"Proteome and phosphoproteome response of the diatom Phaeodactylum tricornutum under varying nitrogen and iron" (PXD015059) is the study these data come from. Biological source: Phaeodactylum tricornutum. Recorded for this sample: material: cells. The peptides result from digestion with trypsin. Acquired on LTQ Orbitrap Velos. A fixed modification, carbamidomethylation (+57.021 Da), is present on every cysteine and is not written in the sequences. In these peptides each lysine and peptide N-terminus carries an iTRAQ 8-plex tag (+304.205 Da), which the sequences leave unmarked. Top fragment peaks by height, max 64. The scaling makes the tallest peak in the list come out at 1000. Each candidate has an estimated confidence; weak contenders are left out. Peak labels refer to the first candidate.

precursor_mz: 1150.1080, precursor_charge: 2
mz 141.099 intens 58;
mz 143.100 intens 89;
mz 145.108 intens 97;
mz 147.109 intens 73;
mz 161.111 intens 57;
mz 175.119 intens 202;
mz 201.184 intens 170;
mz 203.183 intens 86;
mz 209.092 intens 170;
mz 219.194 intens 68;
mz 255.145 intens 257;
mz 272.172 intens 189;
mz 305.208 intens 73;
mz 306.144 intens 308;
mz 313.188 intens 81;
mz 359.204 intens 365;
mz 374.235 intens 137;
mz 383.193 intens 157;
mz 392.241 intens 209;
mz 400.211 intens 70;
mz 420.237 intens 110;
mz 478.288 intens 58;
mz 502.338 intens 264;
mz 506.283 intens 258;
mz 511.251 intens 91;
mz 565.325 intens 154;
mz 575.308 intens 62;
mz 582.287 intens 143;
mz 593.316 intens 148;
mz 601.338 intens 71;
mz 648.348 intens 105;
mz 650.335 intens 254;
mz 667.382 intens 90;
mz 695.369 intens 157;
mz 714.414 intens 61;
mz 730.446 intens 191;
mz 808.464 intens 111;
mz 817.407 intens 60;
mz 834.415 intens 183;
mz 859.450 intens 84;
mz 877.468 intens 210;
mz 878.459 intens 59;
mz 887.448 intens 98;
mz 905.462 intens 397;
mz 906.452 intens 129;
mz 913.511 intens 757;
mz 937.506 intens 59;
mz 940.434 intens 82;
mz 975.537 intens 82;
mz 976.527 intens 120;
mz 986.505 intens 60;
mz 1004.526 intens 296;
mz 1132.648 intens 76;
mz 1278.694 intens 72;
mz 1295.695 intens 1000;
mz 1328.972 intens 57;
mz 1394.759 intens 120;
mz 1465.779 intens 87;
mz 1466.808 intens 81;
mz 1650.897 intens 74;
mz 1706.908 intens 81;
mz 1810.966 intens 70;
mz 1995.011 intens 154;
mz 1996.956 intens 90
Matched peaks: 175.119 = y1+, 255.145 = y2-NH3+, 272.172 = y2+, 313.188 = int. QAL, 359.204 = y3+, 383.193 = int. PGLD, 392.241 = b1+, 478.288 = a2+, 506.283 = b2+, 511.251 = int. PGLDQ, 565.325 = a3+, 575.308 = b3-H2O+, 582.287 = int. PGLDQA, 593.316 = b3+, 601.338 = y5+, 648.348 = y12++, 650.335 = b4+, 714.414 = y6+, 817.407 = b6-NH3+, 834.415 = b6+, 877.468 = a7+, 887.448 = b7-H2O+, 905.462 = b7+, 913.511 = y8+, 986.505 = b8-H2O+, 1004.526 = b8+, 1295.695 = y12+, 1394.759 = y13+, 1465.779 = y14+, 1706.908 = y17+
Call: SNSGPSAVPGLDQALIESPR 99%
Monoisotopic mass: 2298.2122 Da
Mass error: -4.7 ppm
Source protein: Glutathione S-transferase (PTTT1_LOCUS6685, A0A8J9X3F9)
Protein's organism: Phaeodactylum tricornutum
Neutral mass: 2298.201 Da
Order not shown by the fragments: P5-S6, P9-D12, Q13-A14, I16-E17